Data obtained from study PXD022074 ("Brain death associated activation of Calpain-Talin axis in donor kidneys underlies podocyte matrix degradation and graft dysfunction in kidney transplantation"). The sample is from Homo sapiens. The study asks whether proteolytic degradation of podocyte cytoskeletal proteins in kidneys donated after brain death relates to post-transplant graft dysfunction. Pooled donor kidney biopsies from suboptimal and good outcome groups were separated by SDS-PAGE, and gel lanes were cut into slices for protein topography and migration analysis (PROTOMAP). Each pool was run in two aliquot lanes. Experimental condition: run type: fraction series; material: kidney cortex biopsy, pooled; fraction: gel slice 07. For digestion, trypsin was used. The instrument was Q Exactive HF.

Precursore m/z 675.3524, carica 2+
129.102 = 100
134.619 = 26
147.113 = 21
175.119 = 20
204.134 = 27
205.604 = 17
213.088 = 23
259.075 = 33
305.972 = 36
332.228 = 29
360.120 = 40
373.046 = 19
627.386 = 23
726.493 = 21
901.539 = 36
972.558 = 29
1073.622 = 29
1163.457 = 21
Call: EM[Oxidation]TADVIELKGK
Chance of being right: 99%
Formula: C57H100N14O21S
Calculated mass: 1348.6908 Da
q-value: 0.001
Protein match: Isoleucine--tRNA ligase, mitochondrial (IARS2, Q9NSE4)
Taxon: Homo sapiens
Order not shown by the fragments: E1-M2, D5-L9
Peak assignments: y1-H2O at 129.10; y1 at 147.11; y2 at 204.13; b2-CH4SO at 213.09; b2-H2O at 259.08; y3 at 332.23; b3-H2O at 360.12; y8 at 901.54; y9 at 972.56; y10 at 1073.62